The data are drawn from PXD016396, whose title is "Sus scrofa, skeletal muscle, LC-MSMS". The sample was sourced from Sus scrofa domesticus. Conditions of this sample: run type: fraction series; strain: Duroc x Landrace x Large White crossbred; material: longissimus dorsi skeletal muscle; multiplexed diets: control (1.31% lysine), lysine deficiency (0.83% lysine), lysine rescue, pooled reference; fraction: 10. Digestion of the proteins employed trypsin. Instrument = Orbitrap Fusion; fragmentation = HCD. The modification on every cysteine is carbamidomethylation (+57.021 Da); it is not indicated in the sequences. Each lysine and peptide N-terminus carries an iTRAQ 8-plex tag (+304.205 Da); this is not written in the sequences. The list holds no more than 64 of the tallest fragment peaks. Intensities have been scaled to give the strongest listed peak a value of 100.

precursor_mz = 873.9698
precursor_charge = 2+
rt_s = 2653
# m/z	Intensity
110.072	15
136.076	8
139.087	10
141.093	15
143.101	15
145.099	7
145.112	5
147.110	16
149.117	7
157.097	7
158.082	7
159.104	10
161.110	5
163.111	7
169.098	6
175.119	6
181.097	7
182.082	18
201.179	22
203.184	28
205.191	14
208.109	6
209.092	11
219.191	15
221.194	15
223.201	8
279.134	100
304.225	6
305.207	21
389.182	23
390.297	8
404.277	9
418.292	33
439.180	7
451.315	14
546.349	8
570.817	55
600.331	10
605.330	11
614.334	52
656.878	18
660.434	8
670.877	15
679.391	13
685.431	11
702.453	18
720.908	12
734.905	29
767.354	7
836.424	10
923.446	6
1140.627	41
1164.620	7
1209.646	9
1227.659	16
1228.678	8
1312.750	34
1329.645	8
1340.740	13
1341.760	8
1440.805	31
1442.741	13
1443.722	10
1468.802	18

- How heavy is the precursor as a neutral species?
  The m/z less the proton mass (1.00728), all multiplied by 2, is 1745.925 Da.

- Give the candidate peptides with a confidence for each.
  1. IQRPPEDSIQPY, probability 99%

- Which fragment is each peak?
  136.076 -> imm(Y), 182.082 -> y1, 279.134 -> y2, 389.182 -> y3-H2O, 390.297 -> a1, 418.292 -> b1, 439.180 -> PPED internal, 546.349 -> b2, 570.817 -> b7++, 605.330 -> b8-H2O++, 614.334 -> b8++, 670.877 -> b9++, 685.431 -> b3-NH3, 702.453 -> b3, 734.905 -> b10++, 1140.627 -> b7, 1209.646 -> b8-H2O, 1227.659 -> b8, 1312.750 -> a9, 1329.645 -> y11, 1340.740 -> b9, 1440.805 -> a10, 1468.802 -> b10